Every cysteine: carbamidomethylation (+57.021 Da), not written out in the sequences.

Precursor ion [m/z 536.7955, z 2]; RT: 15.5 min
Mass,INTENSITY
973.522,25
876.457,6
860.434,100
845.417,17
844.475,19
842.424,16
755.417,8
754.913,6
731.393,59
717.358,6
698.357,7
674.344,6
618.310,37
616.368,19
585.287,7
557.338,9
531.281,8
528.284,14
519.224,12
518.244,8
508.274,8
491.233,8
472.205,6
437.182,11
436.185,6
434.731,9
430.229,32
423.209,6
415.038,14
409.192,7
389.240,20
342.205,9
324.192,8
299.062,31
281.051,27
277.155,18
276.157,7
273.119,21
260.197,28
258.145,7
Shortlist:
1) VLEDGAVLEK, 0.99
PTMs: none
Elemental formula: C47H81N11O17
Calculated mass: 1071.5812 Da
Mass error: -4.4 ppm
Share of listed intensity explained: 43%
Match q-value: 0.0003
Order not shown by the fragments: G5-A6, E9-K10
Fragment assignments:
  258.145 y_2-H2O
  276.157 y_2
  324.192 b_3-H2O
  342.205 b_3
  389.240 y_3
  528.284 p-NH3^2
  585.287 b_6
  616.368 y_6
  731.393 y_7
  842.424 y_8-H2O
  860.434 y_8
  973.522 y_9

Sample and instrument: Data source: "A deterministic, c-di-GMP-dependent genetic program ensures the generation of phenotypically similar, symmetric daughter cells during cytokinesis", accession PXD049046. Taxon: Myxococcus xanthus. Experimental condition: material: cells; treatment: biotin 100 µM and cephalexin 35 µg/ml; time: 4 h; medium: 1% CTT liquid medium; extract: streptavidin enrichment of biotinylated proteins, on-bead tryptic digest. Protease used: trypsin. Recorded with HCD fragmentation (instrument: Orbitrap Exploris 480).